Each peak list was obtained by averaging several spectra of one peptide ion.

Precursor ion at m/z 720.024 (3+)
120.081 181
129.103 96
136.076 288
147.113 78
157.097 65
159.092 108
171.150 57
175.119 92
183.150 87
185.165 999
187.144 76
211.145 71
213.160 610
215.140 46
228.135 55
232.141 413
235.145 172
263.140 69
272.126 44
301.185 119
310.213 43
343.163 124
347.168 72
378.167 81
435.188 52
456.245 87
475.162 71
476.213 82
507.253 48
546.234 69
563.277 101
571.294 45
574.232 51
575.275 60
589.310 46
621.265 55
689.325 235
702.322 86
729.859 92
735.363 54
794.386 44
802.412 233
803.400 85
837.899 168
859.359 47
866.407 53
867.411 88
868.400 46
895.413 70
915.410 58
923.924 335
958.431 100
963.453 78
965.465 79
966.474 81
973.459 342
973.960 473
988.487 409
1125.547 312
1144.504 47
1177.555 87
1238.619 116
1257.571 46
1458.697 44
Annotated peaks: 129.103 VG-28 internal | 136.076 imm. Y | 157.097 VG internal | 159.092 imm. W | 175.119 y1 | 185.165 a2 | 213.160 b2 | 228.135 IN internal | 232.141 y2 | 272.126 VGD internal | 343.163 NVE internal | 347.168 y3 | 456.245 INVE internal | 476.213 y4 | 563.277 y9(2+) | 575.275 y5 | 689.325 y6 | 729.859 y12(2+) | 794.386 y13(2+) | 802.412 y7 | 837.899 y14(2+) | 895.413 y15(2+) | 915.410 y16-17(2+) | 923.924 y16(2+) | 973.459 y17(2+) | 973.960 y17(2+) 13C | 988.487 y8 | 1125.547 y9 | 1238.619 y10
Possible sequences:
* LVVGDSEGYLHWINVEDGR - confident
Elemental formula: C96H144N26O31; Share of listed intensity explained: 71%; From protein: Outer membrane protein assembly factor BamB (bamB, P77774); Protein's organism: Escherichia coli; Residues the ladder does not order: L1-V2, G8-Y9

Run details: The sample was obtained from Escherichia coli. Spectra were acquired by HCD fragmentation.